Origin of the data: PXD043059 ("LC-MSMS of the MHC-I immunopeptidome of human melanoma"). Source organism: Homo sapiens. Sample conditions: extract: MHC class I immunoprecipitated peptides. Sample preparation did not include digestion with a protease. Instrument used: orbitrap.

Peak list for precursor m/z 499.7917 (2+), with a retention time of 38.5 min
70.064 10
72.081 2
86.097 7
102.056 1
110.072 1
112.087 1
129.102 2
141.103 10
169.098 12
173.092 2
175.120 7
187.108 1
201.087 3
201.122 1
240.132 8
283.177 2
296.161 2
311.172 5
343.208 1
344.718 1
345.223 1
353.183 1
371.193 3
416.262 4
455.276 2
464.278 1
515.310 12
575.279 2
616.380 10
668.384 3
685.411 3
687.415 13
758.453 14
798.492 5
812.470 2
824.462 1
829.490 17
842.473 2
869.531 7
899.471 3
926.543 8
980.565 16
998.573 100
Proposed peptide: AELGRLSPR (98%)
Mods: none
Elemental formula: C42H75N15O13
Theoretical neutral mass: 997.5669 Da
Precursor error: +2.0 ppm
Backbone bonds with an ion: 5 of 8
Protein's organism: Homo sapiens
Neutral mass: 997.569 Da
Peak labels: 70.064 = P immonium; 86.097 = L/I immonium; 102.056 = E immonium; 112.087 = R-NH3 immonium; 173.092 = a2; 175.120 = y1; 201.087 = b2; 296.161 = b3-H2O; 343.208 = y6++; 353.183 = b4-H2O; 371.193 = b4; 464.278 = y8++; 668.384 = y6-NH3; 685.411 = y6; 798.492 = y7; 824.462 = b8; 998.573 = parent